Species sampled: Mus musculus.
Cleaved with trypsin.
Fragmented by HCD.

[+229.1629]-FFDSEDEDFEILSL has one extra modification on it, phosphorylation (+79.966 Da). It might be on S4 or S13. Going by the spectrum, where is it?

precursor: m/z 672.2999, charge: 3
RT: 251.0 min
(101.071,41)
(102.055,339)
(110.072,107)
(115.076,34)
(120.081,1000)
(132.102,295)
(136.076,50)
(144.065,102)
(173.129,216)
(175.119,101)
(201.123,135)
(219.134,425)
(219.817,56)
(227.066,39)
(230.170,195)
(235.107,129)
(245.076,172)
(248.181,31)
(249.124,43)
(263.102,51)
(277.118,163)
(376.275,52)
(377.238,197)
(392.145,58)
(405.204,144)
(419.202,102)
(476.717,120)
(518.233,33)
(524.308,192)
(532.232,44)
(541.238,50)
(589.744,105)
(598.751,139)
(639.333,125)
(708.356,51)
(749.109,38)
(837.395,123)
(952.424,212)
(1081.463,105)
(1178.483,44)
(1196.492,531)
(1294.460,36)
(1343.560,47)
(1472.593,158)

With the modification at S4, the peptide reads [+229.1629]-FFDS[+79.9663]EDEDFEILSL. The ion evidence from y2 at 219.134 and b8 at 1294.460 matches a modified S4 and not a modification on S13.

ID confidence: very high
Ions assigned: {"imm(F)": 120.081, "b8-H3PO4": 1196.492, "y2": 219.134, "imm(E)": 102.055, "y1": 132.102, "b6-H3PO4": 952.424, "b1": 377.238, "cleaved tag": 230.170, "b2": 524.308, "int ED": 245.076, "int FE": 277.118, "b10-H3PO4": 1472.593, "y2-H2O": 201.123, "int FD-CO": 235.107, "b3": 639.333, "b5-H3PO4": 837.395, "b7-H3PO4": 1081.463, "int EDF": 392.145, "b4-H3PO4": 708.356, "int FD": 263.102, "b9-H3PO4": 1343.560, "int FE-CO": 249.124, "int ED-H2O": 227.066, "b8": 1294.460}